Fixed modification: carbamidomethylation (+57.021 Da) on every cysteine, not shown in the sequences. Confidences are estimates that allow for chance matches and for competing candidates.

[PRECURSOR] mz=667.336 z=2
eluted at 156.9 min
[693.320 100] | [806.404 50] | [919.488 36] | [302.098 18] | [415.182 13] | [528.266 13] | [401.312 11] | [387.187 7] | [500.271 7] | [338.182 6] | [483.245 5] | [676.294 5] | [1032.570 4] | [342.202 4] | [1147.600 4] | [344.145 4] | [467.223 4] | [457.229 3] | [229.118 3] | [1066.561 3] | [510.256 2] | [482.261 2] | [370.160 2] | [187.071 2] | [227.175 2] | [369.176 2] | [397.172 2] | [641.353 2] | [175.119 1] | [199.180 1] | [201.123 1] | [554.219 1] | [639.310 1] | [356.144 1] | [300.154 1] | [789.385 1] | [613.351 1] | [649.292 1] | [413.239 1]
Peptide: ADDLLIPEEYR (confidence 99%)
Chemical formula: C59H92N14O21; Bonds covered: 8 of 10
Fragment assignments:
ion	m/z
y5	693.320
y6	806.404
y7	919.488
b3	302.098
b4	415.182
b5	528.266
a4	387.187
a5	500.271
y2	338.182
y5-NH3	676.294
y8	1032.570
DLL internal	342.202
y9	1147.600
DDL internal	344.145
y3	467.223
DDLL internal	457.229
DL internal	229.118
b5-H2O	510.256
b2	187.071
LL internal	227.175
b4-H2O	397.172
b6	641.353
y1	175.119
LL-CO internal	199.180
DL-CO internal	201.123
PEE internal	356.144
a6	613.351

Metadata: Sampled organism(s): Schaalia odontolytica. Conditions of this sample: material: cell wall; medium: brain heart infusion (BHI) broth; time: 24 h growth; extract: mutanolysin-released cell wall proteins. Enzyme used for proteolysis: trypsin. The mass spectrometer was Orbitrap Fusion.